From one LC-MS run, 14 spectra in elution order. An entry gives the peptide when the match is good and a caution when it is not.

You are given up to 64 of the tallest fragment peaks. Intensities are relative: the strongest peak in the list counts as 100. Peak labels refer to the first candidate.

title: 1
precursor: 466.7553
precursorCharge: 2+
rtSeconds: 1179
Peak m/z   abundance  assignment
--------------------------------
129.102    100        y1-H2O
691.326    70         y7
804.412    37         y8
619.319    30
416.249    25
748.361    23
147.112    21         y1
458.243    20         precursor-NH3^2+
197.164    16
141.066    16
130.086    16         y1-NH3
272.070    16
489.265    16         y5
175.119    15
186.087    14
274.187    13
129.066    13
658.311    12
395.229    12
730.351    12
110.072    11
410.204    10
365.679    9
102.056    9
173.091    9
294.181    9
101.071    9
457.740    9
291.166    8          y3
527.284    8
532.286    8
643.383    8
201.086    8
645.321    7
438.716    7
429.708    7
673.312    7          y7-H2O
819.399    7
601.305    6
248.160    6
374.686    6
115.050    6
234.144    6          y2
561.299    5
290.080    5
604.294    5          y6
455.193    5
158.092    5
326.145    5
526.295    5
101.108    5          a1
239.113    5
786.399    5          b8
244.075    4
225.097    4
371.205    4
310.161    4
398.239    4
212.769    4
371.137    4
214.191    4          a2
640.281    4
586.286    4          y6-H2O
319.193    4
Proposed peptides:
1) KISS(fo)PTGSK - 65%
2) KISSPT(fo)GSK - 20%

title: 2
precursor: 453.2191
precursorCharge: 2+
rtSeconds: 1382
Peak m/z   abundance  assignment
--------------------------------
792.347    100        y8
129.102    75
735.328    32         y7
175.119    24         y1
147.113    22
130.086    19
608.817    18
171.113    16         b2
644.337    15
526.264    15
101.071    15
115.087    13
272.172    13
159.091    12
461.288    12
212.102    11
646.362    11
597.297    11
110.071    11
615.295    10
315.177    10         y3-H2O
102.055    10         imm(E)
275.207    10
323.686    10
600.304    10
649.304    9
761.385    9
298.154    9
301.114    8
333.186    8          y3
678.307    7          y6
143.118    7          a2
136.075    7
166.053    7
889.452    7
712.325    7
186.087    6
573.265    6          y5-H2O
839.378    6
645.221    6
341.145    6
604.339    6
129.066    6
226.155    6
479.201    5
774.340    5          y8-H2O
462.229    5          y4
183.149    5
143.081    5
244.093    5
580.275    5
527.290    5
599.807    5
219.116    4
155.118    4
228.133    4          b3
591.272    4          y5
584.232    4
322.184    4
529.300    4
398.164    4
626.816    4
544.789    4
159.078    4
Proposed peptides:
1) IGGST(fo)ETGR - 85%
2) IGGS(fo)TETGR - 5%

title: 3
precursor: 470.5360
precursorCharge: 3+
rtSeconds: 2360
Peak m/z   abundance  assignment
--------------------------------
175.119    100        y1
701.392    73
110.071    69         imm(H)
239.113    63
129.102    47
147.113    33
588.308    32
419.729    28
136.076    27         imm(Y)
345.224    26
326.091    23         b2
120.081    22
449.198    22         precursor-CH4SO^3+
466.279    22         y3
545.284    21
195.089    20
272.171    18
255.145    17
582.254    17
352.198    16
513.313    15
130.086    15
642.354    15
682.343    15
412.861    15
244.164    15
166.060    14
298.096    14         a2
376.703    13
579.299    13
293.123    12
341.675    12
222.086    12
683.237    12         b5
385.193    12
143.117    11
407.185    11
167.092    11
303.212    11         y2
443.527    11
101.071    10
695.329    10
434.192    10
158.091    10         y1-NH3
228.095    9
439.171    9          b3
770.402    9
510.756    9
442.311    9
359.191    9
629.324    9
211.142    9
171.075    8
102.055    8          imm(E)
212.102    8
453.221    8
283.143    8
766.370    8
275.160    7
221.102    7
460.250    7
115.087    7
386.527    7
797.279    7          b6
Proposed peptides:
1) (fo)-C(cam)HLEDNM(ox)YKR - 85%

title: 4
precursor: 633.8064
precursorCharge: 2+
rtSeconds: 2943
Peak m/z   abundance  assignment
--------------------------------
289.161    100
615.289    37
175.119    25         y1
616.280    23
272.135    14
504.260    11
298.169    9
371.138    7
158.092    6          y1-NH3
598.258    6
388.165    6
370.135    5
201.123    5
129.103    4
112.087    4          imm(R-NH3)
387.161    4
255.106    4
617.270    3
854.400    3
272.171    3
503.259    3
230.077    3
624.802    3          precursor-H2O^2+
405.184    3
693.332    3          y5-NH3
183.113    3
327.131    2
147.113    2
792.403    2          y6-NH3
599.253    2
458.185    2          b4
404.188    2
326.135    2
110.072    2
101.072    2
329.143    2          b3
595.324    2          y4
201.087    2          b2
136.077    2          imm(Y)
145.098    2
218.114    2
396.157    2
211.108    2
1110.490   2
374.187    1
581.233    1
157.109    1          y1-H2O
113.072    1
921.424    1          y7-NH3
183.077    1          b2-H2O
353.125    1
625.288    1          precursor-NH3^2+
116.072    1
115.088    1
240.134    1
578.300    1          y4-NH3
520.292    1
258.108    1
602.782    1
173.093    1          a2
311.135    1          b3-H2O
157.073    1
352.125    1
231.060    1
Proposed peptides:
1) (fo)-TAQEVDTYRR - 85%

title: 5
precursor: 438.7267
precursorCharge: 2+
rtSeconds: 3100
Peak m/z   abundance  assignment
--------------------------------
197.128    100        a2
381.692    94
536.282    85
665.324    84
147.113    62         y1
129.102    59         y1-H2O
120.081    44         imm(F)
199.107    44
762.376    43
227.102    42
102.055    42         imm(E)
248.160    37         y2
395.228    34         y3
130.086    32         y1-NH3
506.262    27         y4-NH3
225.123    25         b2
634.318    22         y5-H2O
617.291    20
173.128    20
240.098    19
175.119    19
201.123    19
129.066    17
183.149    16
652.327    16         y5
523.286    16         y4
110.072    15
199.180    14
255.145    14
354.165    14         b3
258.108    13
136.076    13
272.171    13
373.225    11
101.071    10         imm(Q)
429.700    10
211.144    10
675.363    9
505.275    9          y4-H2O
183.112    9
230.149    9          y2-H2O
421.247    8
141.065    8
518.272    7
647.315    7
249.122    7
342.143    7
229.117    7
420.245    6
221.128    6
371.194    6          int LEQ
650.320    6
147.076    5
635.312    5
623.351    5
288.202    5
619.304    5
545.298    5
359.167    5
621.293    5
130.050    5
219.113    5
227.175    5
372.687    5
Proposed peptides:
1) E(-h2o)LEQFTK - 55%
2) ELE(-h2o)QFTK - 35%

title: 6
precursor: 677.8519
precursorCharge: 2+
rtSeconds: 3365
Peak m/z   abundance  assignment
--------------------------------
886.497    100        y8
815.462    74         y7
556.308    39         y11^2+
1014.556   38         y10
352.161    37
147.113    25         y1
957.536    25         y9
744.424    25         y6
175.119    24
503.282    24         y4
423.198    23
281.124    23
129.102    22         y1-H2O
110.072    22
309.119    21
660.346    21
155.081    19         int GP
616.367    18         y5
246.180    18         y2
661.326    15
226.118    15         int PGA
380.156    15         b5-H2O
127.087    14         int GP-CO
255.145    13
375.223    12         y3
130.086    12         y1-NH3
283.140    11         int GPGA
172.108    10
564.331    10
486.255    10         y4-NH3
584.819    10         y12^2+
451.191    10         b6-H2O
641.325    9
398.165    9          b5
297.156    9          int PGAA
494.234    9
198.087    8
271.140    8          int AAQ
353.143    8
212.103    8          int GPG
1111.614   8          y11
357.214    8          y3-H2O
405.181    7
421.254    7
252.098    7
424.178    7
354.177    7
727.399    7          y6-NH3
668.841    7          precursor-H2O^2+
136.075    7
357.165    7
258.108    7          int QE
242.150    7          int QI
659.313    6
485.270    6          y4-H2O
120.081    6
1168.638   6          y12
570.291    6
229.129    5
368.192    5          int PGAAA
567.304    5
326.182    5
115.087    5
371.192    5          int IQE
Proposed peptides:
1) (fo)-ASGPGAAAQIQEVK - 50%
2) AS(fo)GPGAAAQIQEVK - 35%

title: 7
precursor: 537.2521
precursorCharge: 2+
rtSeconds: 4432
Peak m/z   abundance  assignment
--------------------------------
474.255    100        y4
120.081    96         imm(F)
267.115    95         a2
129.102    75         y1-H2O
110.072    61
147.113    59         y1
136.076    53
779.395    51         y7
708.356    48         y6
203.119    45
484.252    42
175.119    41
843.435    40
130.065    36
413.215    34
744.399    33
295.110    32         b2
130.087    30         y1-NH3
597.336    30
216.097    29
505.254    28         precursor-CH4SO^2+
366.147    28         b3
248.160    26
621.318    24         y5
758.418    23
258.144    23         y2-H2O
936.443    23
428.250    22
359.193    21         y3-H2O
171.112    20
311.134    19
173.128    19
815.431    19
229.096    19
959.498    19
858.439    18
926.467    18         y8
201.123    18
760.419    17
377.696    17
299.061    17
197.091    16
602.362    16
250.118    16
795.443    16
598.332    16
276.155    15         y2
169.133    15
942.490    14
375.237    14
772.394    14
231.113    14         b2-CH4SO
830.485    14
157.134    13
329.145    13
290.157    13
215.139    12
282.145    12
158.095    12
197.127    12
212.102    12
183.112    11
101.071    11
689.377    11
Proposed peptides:
1) M(ox)FASFPTT(fo)K - 70%
2) M(ox)FASFPT(fo)TK - 20%

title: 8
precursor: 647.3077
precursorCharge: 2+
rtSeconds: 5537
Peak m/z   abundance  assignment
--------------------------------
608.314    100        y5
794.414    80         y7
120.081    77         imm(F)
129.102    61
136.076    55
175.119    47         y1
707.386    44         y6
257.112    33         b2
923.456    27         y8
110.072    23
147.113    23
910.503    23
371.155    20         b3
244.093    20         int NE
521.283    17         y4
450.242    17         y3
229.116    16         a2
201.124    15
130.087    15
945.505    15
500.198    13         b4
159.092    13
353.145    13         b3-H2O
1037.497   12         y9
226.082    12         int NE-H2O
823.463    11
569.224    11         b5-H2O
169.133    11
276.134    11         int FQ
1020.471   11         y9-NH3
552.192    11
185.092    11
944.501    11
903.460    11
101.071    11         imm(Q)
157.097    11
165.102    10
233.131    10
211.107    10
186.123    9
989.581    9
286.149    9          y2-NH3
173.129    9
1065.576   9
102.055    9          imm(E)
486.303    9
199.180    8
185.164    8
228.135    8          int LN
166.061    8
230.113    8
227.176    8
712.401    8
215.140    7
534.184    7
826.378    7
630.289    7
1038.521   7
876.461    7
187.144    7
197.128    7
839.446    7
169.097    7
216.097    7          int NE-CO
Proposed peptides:
1) (fo)-DLNESVSAFQR - 85%

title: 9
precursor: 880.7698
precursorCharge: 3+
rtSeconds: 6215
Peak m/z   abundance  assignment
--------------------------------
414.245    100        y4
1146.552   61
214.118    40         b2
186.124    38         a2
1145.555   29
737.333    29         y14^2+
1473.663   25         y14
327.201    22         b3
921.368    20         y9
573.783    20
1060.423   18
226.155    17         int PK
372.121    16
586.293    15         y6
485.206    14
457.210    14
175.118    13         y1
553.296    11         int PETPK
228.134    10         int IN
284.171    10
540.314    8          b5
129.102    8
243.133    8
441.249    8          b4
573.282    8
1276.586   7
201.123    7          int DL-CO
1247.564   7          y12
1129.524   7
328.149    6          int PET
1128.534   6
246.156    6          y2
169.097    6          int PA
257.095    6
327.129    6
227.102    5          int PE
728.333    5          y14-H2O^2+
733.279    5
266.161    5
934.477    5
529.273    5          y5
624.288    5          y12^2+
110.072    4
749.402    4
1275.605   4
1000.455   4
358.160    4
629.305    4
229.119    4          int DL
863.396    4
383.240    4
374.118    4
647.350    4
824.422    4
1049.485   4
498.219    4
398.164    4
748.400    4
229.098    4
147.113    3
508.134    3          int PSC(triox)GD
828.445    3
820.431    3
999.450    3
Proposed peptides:
1) NVINVQTDLGIPETPKPSC(triox)GDPAAR - 85%

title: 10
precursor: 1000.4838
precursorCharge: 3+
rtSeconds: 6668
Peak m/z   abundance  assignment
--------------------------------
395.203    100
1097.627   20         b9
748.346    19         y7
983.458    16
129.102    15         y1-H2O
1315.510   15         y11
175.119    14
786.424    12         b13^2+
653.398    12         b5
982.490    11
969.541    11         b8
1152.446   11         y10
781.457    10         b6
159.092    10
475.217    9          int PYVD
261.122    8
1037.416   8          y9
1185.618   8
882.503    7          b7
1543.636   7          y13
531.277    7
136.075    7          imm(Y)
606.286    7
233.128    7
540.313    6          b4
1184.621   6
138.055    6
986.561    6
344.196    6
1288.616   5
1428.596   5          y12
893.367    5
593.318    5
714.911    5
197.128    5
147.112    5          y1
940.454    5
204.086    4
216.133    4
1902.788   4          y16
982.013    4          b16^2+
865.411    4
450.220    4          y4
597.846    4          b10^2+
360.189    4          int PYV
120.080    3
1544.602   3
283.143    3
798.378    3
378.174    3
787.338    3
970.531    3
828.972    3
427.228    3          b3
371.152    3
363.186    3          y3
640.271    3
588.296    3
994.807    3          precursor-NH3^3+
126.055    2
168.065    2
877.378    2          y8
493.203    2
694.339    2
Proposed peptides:
1) (fo)-RLELIQTSKPYVDIYDC(cam)EPSNSSEK - 85%

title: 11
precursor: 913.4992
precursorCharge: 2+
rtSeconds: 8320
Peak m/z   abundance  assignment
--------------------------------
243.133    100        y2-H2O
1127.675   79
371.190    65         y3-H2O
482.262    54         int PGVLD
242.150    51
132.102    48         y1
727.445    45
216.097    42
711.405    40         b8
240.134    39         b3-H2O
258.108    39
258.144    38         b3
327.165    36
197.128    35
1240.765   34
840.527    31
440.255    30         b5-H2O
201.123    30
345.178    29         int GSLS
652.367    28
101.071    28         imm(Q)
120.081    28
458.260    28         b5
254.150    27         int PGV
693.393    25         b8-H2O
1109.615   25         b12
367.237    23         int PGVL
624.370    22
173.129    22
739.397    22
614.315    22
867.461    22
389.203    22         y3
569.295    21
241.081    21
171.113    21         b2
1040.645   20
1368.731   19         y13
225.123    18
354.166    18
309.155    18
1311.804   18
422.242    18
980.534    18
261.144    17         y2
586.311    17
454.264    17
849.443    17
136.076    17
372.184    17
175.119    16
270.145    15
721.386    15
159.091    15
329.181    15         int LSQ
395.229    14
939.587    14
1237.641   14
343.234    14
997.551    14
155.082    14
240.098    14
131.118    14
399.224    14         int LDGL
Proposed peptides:
1) LGSLSPGVLDGLSQLQEL - 90%

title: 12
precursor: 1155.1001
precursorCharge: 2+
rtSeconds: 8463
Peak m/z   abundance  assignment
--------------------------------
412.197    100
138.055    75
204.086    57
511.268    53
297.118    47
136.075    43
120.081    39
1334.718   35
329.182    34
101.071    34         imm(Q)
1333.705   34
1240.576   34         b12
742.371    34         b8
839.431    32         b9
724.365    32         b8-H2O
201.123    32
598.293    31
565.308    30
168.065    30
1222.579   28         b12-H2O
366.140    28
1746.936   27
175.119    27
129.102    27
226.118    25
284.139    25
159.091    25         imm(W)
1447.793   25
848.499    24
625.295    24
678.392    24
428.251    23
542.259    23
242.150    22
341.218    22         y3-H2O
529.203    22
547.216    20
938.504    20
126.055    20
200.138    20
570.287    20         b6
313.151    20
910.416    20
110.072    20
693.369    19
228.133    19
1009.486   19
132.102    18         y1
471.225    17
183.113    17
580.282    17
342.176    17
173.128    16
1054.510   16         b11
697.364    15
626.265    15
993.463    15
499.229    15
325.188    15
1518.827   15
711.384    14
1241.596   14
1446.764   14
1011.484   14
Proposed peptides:
1) VVGGQEATPNTWPWQVSLQVL - 80%

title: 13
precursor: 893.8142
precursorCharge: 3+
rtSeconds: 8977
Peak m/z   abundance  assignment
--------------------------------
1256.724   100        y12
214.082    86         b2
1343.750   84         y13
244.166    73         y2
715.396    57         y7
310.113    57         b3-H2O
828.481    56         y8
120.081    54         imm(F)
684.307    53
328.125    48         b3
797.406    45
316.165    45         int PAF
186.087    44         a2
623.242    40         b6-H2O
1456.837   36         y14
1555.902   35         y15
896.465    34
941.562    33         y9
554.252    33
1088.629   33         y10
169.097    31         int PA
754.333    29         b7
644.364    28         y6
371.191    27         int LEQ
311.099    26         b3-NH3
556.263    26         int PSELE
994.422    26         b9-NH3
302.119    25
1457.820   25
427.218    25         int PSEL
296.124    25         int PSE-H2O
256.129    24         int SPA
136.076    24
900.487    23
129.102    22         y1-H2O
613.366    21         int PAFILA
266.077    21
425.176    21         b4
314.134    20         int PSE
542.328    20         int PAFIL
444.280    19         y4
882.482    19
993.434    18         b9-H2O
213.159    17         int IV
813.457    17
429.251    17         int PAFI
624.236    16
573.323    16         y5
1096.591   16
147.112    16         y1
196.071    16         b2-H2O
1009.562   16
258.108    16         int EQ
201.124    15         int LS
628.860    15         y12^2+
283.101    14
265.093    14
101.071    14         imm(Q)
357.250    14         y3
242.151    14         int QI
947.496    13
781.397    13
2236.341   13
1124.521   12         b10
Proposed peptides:
1) (fo)-NANPSELEQIVLSPAFILAAESLPK - 70%

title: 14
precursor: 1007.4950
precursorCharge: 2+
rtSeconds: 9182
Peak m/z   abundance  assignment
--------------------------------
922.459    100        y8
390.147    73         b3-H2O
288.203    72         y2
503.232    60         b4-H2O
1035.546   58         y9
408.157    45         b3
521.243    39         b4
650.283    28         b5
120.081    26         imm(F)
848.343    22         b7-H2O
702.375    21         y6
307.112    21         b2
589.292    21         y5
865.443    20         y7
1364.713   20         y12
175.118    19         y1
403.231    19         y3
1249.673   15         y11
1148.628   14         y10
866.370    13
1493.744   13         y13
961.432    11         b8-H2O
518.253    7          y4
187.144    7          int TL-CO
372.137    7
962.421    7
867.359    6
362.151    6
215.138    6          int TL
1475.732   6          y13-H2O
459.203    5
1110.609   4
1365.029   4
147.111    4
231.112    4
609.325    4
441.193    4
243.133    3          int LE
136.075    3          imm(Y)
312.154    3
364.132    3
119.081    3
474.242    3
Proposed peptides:
1) (fo)-MFTLEDTLLGYIADDLR - 90%

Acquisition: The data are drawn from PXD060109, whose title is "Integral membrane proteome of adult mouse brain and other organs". The analysed material came from Mus musculus. Experimental condition: genotype: wild type; material: spleen; extract: integral membrane fraction (carbonate-extracted); time: adult. Proteins were proteolysed with trypsin.